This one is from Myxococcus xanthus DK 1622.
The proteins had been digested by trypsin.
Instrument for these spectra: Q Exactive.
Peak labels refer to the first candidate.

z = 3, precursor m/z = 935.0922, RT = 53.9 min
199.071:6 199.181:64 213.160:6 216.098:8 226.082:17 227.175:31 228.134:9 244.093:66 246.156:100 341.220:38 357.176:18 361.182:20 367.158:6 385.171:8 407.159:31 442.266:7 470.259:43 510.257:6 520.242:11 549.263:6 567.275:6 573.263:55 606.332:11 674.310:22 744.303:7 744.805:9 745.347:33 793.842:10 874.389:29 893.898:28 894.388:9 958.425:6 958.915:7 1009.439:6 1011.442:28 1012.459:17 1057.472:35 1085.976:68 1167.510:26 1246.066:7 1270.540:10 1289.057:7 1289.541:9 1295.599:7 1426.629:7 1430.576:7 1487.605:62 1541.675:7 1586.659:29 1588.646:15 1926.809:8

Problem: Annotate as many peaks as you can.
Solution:
ion	m/z
y2 +AR	246.156
y3 +D	361.182
y5 +PD	573.263
y6 +T	674.310
y7 +A	745.347
y8 +E	874.389
y9 +H	1011.442
y11 +C[Carbamidomethyl]V	1270.540
y12 +C[Carbamidomethyl]	1430.576
y13 +G	1487.605
y13^2	744.303
y14 +V	1586.659
y14^2	793.842
y16^2 +TV	893.898
y17^2 +E	958.425
y19^2 +PT	1057.472
y20^2 +G	1085.976
y21^2 +Y	1167.510
y23^2 +NE	1289.057
b2 +LI	227.175
b3 +N	341.220
b4 +E	470.259
a2	199.181
a4	442.266
int. NE-28	216.098
int. NE-18	226.082
int. IN	228.134
int. NE	244.093
int. INE	357.176
int. GPTE	385.171
int. NEY	407.159
int. INEY	520.242
y13^2+i	744.805

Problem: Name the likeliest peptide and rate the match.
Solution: LINEYGPTETVVGC[Carbamidomethyl]C[Carbamidomethyl]VHEATPDDAR, probability 99%